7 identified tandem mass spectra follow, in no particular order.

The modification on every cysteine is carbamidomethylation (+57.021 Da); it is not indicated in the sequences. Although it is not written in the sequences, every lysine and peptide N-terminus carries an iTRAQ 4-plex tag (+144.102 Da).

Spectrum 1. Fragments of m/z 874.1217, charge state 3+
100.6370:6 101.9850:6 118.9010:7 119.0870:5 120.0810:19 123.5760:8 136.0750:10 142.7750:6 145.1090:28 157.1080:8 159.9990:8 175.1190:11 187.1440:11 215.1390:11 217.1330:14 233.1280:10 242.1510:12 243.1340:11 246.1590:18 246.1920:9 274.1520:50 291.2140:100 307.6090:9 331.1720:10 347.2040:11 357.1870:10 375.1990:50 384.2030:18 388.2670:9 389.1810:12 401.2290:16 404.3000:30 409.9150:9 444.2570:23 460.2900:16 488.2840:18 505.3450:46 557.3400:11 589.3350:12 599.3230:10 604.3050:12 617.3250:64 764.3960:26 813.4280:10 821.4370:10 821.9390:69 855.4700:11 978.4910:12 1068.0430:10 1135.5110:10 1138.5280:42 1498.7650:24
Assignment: ETLEFVDPFRPYQSFDTLK
Certainty: near certain, 99%
Competing matches: none close
PTMs: only the fixed ones; Calculated monoisotopic mass: 2619.3464 Da; Matched intensity: 68%; From protein: EF-hand domain-containing family member C2 (Efhc2, Q9D485); Species: Mus musculus
Peak labels:
100.6370 6 ?
101.9850 6 ?
118.9010 7 ?
119.0870 5 ?
120.0810 19 imm. F
123.5760 8 ?
136.0750 10 imm. Y
142.7750 6 ?
145.1090 28 cleaved tag
157.1080 8 ?
159.9990 8 ?
175.1190 11 ?
187.1440 11 int(TL-CO)
215.1390 11 int(TL)
217.1330 14 ?
233.1280 10 ?
242.1510 12 ?
243.1340 11 int(LE)
246.1590 18 a1
246.1920 9 ?
274.1520 50 b1
291.2140 100 y1
307.6090 9 ?
331.1720 10 ?
347.2040 11 a2
357.1870 10 b2-H2O
375.1990 50 b2
384.2030 18 ?
388.2670 9 ?
389.1810 12 int(PYQ)
401.2290 16 int(PFR)
404.3000 30 y2
409.9150 9 ?
444.2570 23 ?
460.2900 16 a3
488.2840 18 b3
505.3450 46 y3
557.3400 11 ?
589.3350 12 a4
599.3230 10 b4-H2O
604.3050 12 ?
617.3250 64 b4
764.3960 26 b5
813.4280 10 y12-NH3²⁺
821.4370 10 ?
821.9390 69 y12²⁺
855.4700 11 ?
978.4910 12 b7
1068.0430 10 ?
1135.5110 10 ?
1138.5280 42 ?
1498.7650 24 ?

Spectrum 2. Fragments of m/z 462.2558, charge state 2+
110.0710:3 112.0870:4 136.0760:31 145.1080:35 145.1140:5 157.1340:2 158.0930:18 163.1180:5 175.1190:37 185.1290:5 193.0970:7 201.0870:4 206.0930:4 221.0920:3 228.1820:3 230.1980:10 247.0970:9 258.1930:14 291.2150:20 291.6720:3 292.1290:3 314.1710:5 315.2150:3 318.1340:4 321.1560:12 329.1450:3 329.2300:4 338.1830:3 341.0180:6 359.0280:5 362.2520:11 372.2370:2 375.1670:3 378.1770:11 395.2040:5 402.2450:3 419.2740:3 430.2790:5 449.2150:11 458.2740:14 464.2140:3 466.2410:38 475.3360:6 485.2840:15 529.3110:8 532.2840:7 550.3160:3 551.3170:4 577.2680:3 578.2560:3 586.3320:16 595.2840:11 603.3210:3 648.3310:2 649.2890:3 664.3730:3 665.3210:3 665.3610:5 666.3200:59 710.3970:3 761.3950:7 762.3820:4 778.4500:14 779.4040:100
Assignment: LAEAGYR
Certainty: near certain, 99%
Competing matches: none close
PTMs: only the fixed ones; Calculated monoisotopic mass: 922.4994 Da; Matched intensity: 56%; From protein: Putative protein-lysine deacylase ABHD14B (Abhd14b, Q8VCR7); Species: Mus musculus
Peak labels:
110.0710 3 ?
112.0870 4 imm. R-NH3
136.0760 31 imm. Y
145.1080 35 cleaved tag
145.1140 5 ?
157.1340 2 ?
158.0930 18 y1-NH3
163.1180 5 ?
175.1190 37 y1
185.1290 5 ?
193.0970 7 int(GY-CO)
201.0870 4 int(AE)
206.0930 4 ?
221.0920 3 int(GY)
228.1820 3 ?
230.1980 10 a1
247.0970 9 ?
258.1930 14 b1
291.2150 20 ?
291.6720 3 ?
292.1290 3 int(AGY)
314.1710 5 ?
315.2150 3 ?
318.1340 4 ?
321.1560 12 y2-NH3
329.1450 3 int(AEAG)
329.2300 4 b2
338.1830 3 y2
341.0180 6 ?
359.0280 5 ?
362.2520 11 ?
372.2370 2 ?
375.1670 3 ?
378.1770 11 y3-NH3
395.2040 5 y3
402.2450 3 ?
419.2740 3 ?
430.2790 5 a3
449.2150 11 y4-NH3
458.2740 14 b3
464.2140 3 ?
466.2410 38 y4
475.3360 6 ?
485.2840 15 ?
529.3110 8 b4
532.2840 7 ?
550.3160 3 ?
551.3170 4 ?
577.2680 3 y5-H2O
578.2560 3 y5-NH3
586.3320 16 b5
595.2840 11 y5
603.3210 3 ?
648.3310 2 ?
649.2890 3 y6-NH3
664.3730 3 ?
665.3210 3 ?
665.3610 5 ?
666.3200 59 y6
710.3970 3 ?
761.3950 7 ?
762.3820 4 ?
778.4500 14 ?
779.4040 100 ?

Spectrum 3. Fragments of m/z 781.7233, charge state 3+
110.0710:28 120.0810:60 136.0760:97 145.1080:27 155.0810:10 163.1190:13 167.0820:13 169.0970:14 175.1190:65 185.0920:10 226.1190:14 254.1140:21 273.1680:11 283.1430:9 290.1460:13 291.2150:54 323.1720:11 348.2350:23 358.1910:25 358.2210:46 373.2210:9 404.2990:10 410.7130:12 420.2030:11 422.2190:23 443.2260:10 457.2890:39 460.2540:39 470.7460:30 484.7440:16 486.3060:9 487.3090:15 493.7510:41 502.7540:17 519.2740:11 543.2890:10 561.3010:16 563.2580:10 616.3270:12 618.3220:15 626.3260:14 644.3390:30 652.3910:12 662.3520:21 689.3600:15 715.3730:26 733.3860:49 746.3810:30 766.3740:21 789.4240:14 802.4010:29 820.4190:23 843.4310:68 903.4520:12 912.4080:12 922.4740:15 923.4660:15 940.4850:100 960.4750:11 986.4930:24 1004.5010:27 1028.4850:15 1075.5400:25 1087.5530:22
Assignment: SLDTTASTTAYFPPGATLNDR
Certainty: near certain, 99%
Competing matches: none close
PTMs: only the fixed ones; Calculated monoisotopic mass: 2342.1512 Da; Matched intensity: 60%; From protein: DnaJ homolog subfamily C member 10 (Dnajc10, Q9DC23); Species: Mus musculus
Peak labels:
110.0710 28 ?
120.0810 60 imm. F
136.0760 97 imm. Y
145.1080 27 cleaved tag
155.0810 10 int(PG)
163.1190 13 ?
167.0820 13 ?
169.0970 14 ?
175.1190 65 y1
185.0920 10 ?
226.1190 14 int(PGA)
254.1140 21 ?
273.1680 11 ?
283.1430 9 ?
290.1460 13 y2
291.2150 54 ?
323.1720 11 int(PPGA)
348.2350 23 ?
358.1910 25 ?
358.2210 46 ?
373.2210 9 ?
404.2990 10 ?
410.7130 12 ?
420.2030 11 ?
422.2190 23 y8²⁺
443.2260 10 ?
457.2890 39 ?
460.2540 39 b3
470.7460 30 y9²⁺
484.7440 16 ?
486.3060 9 ?
487.3090 15 ?
493.7510 41 ?
502.7540 17 ?
519.2740 11 ?
543.2890 10 b4-H2O
561.3010 16 b4
563.2580 10 ?
616.3270 12 ?
618.3220 15 y5
626.3260 14 ?
644.3390 30 b5-H2O
652.3910 12 ?
662.3520 21 b5
689.3600 15 y6
715.3730 26 b6-H2O
733.3860 49 b6
746.3810 30 y7
766.3740 21 ?
789.4240 14 ?
802.4010 29 b7-H2O
820.4190 23 b7
843.4310 68 y8
903.4520 12 b8-H2O
912.4080 12 ?
922.4740 15 y9-H2O
923.4660 15 y9-NH3
940.4850 100 y9
960.4750 11 ?
986.4930 24 ?
1004.5010 27 b9-H2O
1028.4850 15 ?
1075.5400 25 b10-H2O
1087.5530 22 y10

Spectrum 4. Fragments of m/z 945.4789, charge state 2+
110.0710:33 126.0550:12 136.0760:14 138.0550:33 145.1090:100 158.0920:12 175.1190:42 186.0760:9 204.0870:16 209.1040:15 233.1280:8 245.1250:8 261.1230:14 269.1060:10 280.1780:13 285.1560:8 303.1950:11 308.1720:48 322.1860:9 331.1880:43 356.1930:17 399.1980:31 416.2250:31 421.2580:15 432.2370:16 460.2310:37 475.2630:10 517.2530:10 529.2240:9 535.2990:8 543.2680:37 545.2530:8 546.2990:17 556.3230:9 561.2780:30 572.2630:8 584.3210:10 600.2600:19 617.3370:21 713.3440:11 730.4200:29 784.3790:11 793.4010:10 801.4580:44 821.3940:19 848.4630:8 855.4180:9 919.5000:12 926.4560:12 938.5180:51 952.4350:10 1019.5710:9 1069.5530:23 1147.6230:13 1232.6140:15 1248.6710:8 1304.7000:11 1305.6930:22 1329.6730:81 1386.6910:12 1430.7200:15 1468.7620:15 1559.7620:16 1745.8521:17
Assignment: WETPYMHALAAAAASR
Certainty: near certain, 99%
Competing matches: none close
PTMs: only the fixed ones; Calculated monoisotopic mass: 1888.9376 Da; Matched intensity: 66%; From protein: Guanidinoacetate N-methyltransferase (Gamt, O35969); Species: Mus musculus
Peak labels:
110.0710 33 imm. H
126.0550 12 ?
136.0760 14 imm. Y
138.0550 33 ?
145.1090 100 cleaved tag
158.0920 12 y1-NH3
175.1190 42 y1
186.0760 9 ?
204.0870 16 ?
209.1040 15 int(HA)
233.1280 8 int(PY-CO)
245.1250 8 y2-NH3
261.1230 14 int(PY)
269.1060 10 int(MH)
280.1780 13 ?
285.1560 8 int(AAAA)
303.1950 11 a1
308.1720 48 ?
322.1860 9 int(HAL)
331.1880 43 b1
356.1930 17 ?
399.1980 31 ?
416.2250 31 ?
421.2580 15 ?
432.2370 16 a2
460.2310 37 b2
475.2630 10 y5
517.2530 10 ?
529.2240 9 int(PYMH)
535.2990 8 ?
543.2680 37 b3-H2O
545.2530 8 ?
546.2990 17 y6
556.3230 9 ?
561.2780 30 b3
572.2630 8 ?
584.3210 10 ?
600.2600 19 int(PYMHA)
617.3370 21 y7
713.3440 11 int(PYMHAL)
730.4200 29 y8
784.3790 11 ?
793.4010 10 a5
801.4580 44 y9
821.3940 19 b5
848.4630 8 ?
855.4180 9 ?
919.5000 12 ?
926.4560 12 ?
938.5180 51 y10
952.4350 10 b6
1019.5710 9 ?
1069.5530 23 y11
1147.6230 13 ?
1232.6140 15 y12
1248.6710 8 ?
1304.7000 11 ?
1305.6930 22 ?
1329.6730 81 y13
1386.6910 12 ?
1430.7200 15 y14
1468.7620 15 ?
1559.7620 16 y15
1745.8521 17 ?

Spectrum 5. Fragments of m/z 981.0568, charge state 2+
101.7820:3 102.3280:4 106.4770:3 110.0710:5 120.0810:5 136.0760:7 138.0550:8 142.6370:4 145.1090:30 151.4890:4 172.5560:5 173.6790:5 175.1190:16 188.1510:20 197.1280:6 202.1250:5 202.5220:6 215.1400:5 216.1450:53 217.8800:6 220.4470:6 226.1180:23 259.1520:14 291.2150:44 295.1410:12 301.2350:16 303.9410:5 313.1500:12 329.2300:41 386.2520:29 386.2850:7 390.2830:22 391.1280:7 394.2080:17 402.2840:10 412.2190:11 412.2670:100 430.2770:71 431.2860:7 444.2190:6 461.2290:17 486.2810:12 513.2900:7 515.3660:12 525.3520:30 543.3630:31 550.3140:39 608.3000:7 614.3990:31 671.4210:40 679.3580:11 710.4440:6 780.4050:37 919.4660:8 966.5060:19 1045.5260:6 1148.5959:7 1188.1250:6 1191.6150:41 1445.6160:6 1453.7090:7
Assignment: AITIAGVPQSVTECVK
Certainty: near certain, 99%
Competing matches: none close
PTMs: only the fixed ones; Calculated monoisotopic mass: 1960.0907 Da; Matched intensity: 74%; From protein: Poly(rC)-binding protein 1 (Pcbp1, P60335); Species: Mus musculus
Peak labels:
101.7820 3 ?
102.3280 4 ?
106.4770 3 ?
110.0710 5 ?
120.0810 5 ?
136.0760 7 ?
138.0550 8 ?
142.6370 4 ?
145.1090 30 cleaved tag
151.4890 4 ?
172.5560 5 ?
173.6790 5 ?
175.1190 16 ?
188.1510 20 a1
197.1280 6 int(VP)
202.1250 5 ?
202.5220 6 ?
215.1400 5 int(IT)
216.1450 53 b1
217.8800 6 ?
220.4470 6 ?
226.1180 23 int(PQ)
259.1520 14 ?
291.2150 44 y1
295.1410 12 int(PQS-H2O)
301.2350 16 a2
303.9410 5 ?
313.1500 12 int(PQS)
329.2300 41 b2
386.2520 29 ?
386.2850 7 ?
390.2830 22 y2
391.1280 7 int(TEC)
394.2080 17 ?
402.2840 10 a3
412.2190 11 int(VPQS)
412.2670 100 b3-H2O
430.2770 71 b3
431.2860 7 ?
444.2190 6 ?
461.2290 17 ?
486.2810 12 ?
513.2900 7 ?
515.3660 12 a4
525.3520 30 b4-H2O
543.3630 31 b4
550.3140 39 y3
608.3000 7 ?
614.3990 31 b5
671.4210 40 b6
679.3580 11 y4
710.4440 6 ?
780.4050 37 y5
919.4660 8 ?
966.5060 19 y7
1045.5260 6 ?
1148.5959 7 ?
1188.1250 6 ?
1191.6150 41 y9
1445.6160 6 ?
1453.7090 7 ?

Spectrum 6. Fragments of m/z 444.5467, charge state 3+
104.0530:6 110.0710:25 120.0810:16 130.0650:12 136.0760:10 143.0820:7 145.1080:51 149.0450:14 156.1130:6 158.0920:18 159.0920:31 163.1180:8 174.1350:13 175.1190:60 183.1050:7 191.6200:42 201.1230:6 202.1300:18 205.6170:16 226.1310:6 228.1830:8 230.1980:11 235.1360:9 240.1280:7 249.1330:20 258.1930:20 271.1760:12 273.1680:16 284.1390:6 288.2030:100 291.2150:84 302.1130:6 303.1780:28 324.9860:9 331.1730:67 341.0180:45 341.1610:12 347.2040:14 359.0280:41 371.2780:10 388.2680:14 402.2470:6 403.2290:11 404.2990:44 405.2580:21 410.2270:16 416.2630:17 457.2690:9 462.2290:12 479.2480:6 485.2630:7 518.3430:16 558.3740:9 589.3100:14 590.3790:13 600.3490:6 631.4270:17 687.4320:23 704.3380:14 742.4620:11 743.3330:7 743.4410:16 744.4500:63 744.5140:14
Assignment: QHSMDWDLR
Certainty: near certain, 99%
Competing matches: none close
PTMs: only the fixed ones; Calculated monoisotopic mass: 1330.6210 Da; Matched intensity: 34%; From protein: RIB43A-like with coiled-coils protein 2 (Ribc2, Q9D4Q1); Species: Mus musculus
Peak labels:
104.0530 6 imm. M
110.0710 25 imm. H
120.0810 16 ?
130.0650 12 ?
136.0760 10 ?
143.0820 7 ?
145.1080 51 cleaved tag
149.0450 14 ?
156.1130 6 ?
158.0920 18 y1-NH3
159.0920 31 imm. W
163.1180 8 ?
174.1350 13 ?
175.1190 60 y1
183.1050 7 ?
191.6200 42 ?
201.1230 6 ?
202.1300 18 ?
205.6170 16 b2²⁺
226.1310 6 ?
228.1830 8 ?
230.1980 11 ?
235.1360 9 ?
240.1280 7 b3-H2O²⁺
249.1330 20 b3²⁺
258.1930 20 ?
271.1760 12 y2-NH3
273.1680 16 b1
284.1390 6 ?
288.2030 100 y2
291.2150 84 ?
302.1130 6 ?
303.1780 28 ?
324.9860 9 ?
331.1730 67 ?
341.0180 45 ?
341.1610 12 ?
347.2040 14 ?
359.0280 41 ?
371.2780 10 ?
388.2680 14 ?
402.2470 6 ?
403.2290 11 y3
404.2990 44 ?
405.2580 21 ?
410.2270 16 b2
416.2630 17 ?
457.2690 9 ?
462.2290 12 ?
479.2480 6 b3-H2O
485.2630 7 ?
518.3430 16 ?
558.3740 9 ?
589.3100 14 y4
590.3790 13 ?
600.3490 6 ?
631.4270 17 ?
687.4320 23 ?
704.3380 14 y5
742.4620 11 ?
743.3330 7 b5
743.4410 16 ?
744.4500 63 ?
744.5140 14 ?

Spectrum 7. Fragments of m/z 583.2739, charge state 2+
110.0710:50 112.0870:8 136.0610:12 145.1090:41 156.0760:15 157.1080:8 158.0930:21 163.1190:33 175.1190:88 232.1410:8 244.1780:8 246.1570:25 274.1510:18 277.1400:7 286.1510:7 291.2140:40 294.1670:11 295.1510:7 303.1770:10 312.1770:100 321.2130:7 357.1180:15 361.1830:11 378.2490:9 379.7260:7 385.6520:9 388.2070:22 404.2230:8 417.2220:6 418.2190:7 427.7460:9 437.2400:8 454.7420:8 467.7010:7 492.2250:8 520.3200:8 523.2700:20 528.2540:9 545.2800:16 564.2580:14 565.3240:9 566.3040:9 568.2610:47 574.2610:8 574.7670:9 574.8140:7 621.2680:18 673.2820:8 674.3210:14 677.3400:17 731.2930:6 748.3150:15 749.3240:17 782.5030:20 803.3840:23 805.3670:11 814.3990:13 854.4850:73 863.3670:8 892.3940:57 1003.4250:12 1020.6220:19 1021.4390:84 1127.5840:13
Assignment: ESMEQNAGR
Certainty: near certain, 99%
Competing matches: none close
PTMs: only the fixed ones; Calculated monoisotopic mass: 1164.5315 Da; Matched intensity: 34%; From protein: Adenylate kinase 7 (Ak7, Q9D2H2); Species: Mus musculus
Peak labels:
110.0710 50 ?
112.0870 8 imm. R-NH3
136.0610 12 ?
145.1090 41 cleaved tag
156.0760 15 ?
157.1080 8 y1-H2O
158.0930 21 y1-NH3
163.1190 33 ?
175.1190 88 y1
232.1410 8 y2
244.1780 8 ?
246.1570 25 a1
274.1510 18 b1
277.1400 7 ?
286.1510 7 y3-NH3
291.2140 40 ?
294.1670 11 ?
295.1510 7 ?
303.1770 10 y3
312.1770 100 ?
321.2130 7 ?
357.1180 15 ?
361.1830 11 b2
378.2490 9 ?
379.7260 7 ?
385.6520 9 ?
388.2070 22 ?
404.2230 8 ?
417.2220 6 y4
418.2190 7 ?
427.7460 9 ?
437.2400 8 ?
454.7420 8 ?
467.7010 7 ?
492.2250 8 b3
520.3200 8 ?
523.2700 20 ?
528.2540 9 y5-NH3
545.2800 16 y5
564.2580 14 ?
565.3240 9 ?
566.3040 9 ?
568.2610 47 ?
574.2610 8 precursor-H2O²⁺
574.7670 9 precursor-NH3²⁺
574.8140 7 ?
621.2680 18 b4
673.2820 8 ?
674.3210 14 y6
677.3400 17 ?
731.2930 6 ?
748.3150 15 ?
749.3240 17 b5
782.5030 20 ?
803.3840 23 ?
805.3670 11 y7
814.3990 13 ?
854.4850 73 ?
863.3670 8 b6
892.3940 57 y8
1003.4250 12 ?
1020.6220 19 ?
1021.4390 84 ?
1127.5840 13 ?

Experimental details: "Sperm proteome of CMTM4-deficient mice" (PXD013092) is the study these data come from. The sample under study is from Mus musculus. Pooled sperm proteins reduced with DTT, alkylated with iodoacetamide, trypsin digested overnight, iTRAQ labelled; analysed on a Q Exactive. Conditions of this sample: material: sperm; itraq mix: Cmtm4 knockout and wild type. Digest: trypsin. Instrument = Q Exactive.